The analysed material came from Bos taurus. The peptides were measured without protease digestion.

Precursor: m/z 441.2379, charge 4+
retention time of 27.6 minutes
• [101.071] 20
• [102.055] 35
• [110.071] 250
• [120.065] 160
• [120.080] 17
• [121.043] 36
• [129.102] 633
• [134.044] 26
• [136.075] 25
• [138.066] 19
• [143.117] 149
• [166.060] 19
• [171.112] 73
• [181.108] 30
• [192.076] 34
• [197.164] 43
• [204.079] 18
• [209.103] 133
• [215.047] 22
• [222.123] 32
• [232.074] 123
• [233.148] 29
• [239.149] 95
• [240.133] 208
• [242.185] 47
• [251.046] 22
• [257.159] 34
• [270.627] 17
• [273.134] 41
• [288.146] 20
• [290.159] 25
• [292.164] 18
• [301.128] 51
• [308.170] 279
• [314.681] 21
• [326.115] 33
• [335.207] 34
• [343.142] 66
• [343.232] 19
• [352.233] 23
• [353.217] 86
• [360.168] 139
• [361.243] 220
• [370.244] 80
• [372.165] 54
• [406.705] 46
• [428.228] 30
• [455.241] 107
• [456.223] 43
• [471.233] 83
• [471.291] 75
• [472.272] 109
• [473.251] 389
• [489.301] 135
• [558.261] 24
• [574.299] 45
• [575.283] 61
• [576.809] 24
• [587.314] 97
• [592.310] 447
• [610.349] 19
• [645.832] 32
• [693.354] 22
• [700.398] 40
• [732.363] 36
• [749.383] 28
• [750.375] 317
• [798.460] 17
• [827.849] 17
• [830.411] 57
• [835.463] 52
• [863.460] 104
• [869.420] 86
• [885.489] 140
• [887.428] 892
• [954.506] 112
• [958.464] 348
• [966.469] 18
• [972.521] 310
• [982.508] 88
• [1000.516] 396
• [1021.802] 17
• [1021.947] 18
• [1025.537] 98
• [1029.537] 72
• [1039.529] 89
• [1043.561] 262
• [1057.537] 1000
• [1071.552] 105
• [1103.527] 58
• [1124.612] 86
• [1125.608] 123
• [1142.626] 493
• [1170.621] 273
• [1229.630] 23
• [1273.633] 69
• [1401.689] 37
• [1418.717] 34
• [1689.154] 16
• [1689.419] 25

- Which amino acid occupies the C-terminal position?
  Threonine (T)

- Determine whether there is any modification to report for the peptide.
  Modifications to report: none.

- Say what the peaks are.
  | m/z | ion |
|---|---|
| 120.065 | y1 +T |
| 233.148 | y2 +L |
| 361.243 | y3 +K |
| 489.301 | y4 +Q |
| 592.310 | y5 +C |
| 171.112 | b2 +VA |
| 308.170 | b3 +H |
| 471.233 | b4 +Y |
| 798.460 | b7 +KKA |
| 885.489 | b8 +S |
| 1000.516 | b9 +D |
| 1057.537 | b10 +G |
| 1170.621 | b11 +L |
| 1273.633 | b12 +C |
| 1401.689 | b13 +Q |
| 102.055 | y1-18 |
| 343.232 | y3-18 |
| 471.291 | y4-18 |
| 472.272 | y4-17 |
| 574.299 | y5-18 |
| 575.283 | y5-17 |
| 288.146 | y5-17^2 |
| 290.159 | b3-18 |
| 982.508 | b9-18 |
| 1039.529 | b10-18 |
| 576.809 | b11-18^2 |
| 143.117 | a2 |
| 972.521 | a9 |
| 1029.537 | a10 |
| 1142.626 | a11 |
| 360.168 | CQK internal |
| 370.244 | QKL internal |
| 372.165 | AHY internal |
| 473.251 | LCQK internal |
| 101.071 | imm Q |
| 110.071 | imm H |
| 136.075 | imm Y |

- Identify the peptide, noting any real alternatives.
  VAHYKKASDGLCQKLT (almost certain)

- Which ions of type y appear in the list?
  y1, y2, y3, y4 and y5.

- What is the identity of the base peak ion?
  The signal at m/z 1057.537 is annotated b10: the first 10 residues (VAHYKKASDG), charge 1+.